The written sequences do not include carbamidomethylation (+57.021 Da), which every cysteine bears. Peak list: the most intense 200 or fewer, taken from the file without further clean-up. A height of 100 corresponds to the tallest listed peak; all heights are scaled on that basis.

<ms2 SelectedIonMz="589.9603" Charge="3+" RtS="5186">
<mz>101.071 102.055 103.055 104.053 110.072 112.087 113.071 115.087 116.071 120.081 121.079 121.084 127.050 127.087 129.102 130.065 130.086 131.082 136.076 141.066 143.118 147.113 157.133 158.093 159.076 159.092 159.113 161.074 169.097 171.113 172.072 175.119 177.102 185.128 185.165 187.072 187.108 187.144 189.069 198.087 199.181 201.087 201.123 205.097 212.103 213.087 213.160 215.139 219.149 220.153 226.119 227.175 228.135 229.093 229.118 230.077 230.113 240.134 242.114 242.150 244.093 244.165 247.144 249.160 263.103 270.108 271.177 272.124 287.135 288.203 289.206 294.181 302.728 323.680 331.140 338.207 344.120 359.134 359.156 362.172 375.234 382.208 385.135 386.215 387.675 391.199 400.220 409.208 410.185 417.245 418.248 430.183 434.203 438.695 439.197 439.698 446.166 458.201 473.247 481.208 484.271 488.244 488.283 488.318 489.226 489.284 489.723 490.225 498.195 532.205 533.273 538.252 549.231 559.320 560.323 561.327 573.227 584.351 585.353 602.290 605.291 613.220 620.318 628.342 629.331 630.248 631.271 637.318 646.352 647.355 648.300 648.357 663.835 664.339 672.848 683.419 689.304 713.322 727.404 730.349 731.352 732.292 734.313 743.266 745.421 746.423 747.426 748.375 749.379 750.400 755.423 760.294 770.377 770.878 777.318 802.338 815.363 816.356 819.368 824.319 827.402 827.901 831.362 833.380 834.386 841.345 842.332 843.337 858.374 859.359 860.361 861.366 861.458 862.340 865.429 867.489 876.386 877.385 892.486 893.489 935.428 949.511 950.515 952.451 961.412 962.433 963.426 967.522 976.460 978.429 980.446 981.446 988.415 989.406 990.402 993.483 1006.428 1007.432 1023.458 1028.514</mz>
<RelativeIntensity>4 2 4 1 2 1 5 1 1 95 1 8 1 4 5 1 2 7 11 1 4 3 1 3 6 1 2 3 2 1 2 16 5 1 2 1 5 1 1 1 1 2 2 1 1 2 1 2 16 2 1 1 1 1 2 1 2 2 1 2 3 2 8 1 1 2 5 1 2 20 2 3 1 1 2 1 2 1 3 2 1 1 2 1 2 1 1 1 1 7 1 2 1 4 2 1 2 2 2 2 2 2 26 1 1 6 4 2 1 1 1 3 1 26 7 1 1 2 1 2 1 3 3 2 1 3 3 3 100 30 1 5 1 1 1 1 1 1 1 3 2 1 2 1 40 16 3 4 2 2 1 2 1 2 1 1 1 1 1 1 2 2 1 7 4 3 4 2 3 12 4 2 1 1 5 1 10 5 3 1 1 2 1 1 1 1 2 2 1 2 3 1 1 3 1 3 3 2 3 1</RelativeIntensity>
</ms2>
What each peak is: 646.352: y6; 120.081: Imm-F; 745.421: y7; 647.355: y6 M+1; 488.283: y4; 559.320: y5; 288.203: y2; 219.149: int FV-CO; 175.119: y1; 746.423: y7 M+1; 859.359: b8-NH3; 876.386: b8; 121.084: Imm-F M+1; 247.144: int FV; 131.082: int SA-CO; 560.323: y5 M+1; 417.245: y3; 489.284: y4 M+1; 159.076: int SA; 648.357: y6 M+2; 187.108: int VS; 877.385: b8 M+1; 271.177: y2-NH3; 177.102: int GF-CO; 438.695: b8++; 860.361: b8-NH3 M+1; 1023.458: b9; 892.486: y8; 747.426: y7 M+2; 359.156: int DKD; 1006.428: b9-NH3; 858.374: b8-H2O; 631.271: b5-NH3; 158.093: y1-NH3; 159.113: int VS-CO; 230.113: int SAA; 628.342: y6-H2O; 220.153: int FV-CO M+1; 172.072: int GN; 169.097: int VS-H2O; 430.183: b8-NH3++; 201.087: int AE; 949.511: y9; 1007.432: b9-NH3 M+1; 289.206: y2 M+1; 102.055: Imm-E; 439.197: b8++ M+1; 861.366: b8-NH3 M+2; 344.120: int DGNG; 802.338: b7-NH3; 648.300: b5; 727.404: y7-H2O; 115.087: a1; 819.368: b7; 205.097: int GF; 893.489: y8 M+1; 439.698: b8++ M+2; 391.199: int FDK; 629.331: y6-NH3; 141.066: int SA-H2O; 410.185: b7++; 212.103: int SAA-H2O; 229.093: int GNG; 400.220: y3-NH3; 950.515: y9 M+1; 561.327: y5 M+2; 272.124: int AAE; 418.248: y3 M+1; 533.273: b4; 263.103: int FD; 112.087: Imm-R-NH3; 323.680: y6++
What it could be:
1. [+43.0058]-VFDKDGNGFVSAAELR	0.98
Mods: carbamylation on the N-terminus; Calculated monoisotopic mass: 1766.8588 Da; Order taken from the database: V1-K4, G6-N7

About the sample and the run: Organism: Homo sapiens. Digestion of the proteins employed trypsin. Fragmentation: HCD.